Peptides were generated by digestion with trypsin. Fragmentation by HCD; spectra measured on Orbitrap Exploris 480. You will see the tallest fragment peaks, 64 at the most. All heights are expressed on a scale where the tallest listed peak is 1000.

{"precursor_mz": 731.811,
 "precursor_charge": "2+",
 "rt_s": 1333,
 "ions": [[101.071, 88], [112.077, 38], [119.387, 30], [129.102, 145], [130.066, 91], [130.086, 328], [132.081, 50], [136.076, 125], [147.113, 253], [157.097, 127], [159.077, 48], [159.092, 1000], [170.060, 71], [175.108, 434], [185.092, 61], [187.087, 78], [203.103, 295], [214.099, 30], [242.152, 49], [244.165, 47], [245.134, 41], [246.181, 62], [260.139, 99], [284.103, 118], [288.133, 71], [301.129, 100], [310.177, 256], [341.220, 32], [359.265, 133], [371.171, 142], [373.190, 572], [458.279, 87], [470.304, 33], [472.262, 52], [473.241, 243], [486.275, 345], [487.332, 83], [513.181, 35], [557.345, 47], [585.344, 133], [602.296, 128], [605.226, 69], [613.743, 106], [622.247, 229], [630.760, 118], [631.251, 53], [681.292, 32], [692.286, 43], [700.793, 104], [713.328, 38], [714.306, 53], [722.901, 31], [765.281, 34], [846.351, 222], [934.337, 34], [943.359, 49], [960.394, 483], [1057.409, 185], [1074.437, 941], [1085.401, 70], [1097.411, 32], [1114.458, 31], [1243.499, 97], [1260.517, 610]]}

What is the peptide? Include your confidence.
{"TTWNNDEEYYK": "almost certain"}

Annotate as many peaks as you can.
y(1)-H2O at 129.102 | y(1)-NH3 at 130.086 | immonium Y at 136.076 | y(1) at 147.113 | immonium W at 159.092 | a(2) at 175.108 | b(2)-H2O at 185.092 | b(2) at 203.103 | int TW-CO at 260.139 | int TW at 288.133 | int WN at 301.129 | y(2) at 310.177 | b(3)-H2O at 371.171 | y(3) at 473.241 | y(9)-NH3(2+) at 622.247 | y(9)(2+) at 630.760 | y(10)(2+) at 681.292 | y(6) at 846.351 | y(7)-NH3 at 943.359 | y(7) at 960.394 | y(8)-NH3 at 1057.409 | y(8) at 1074.437 | y(9)-NH3 at 1243.499 | y(9) at 1260.517

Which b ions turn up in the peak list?
b2.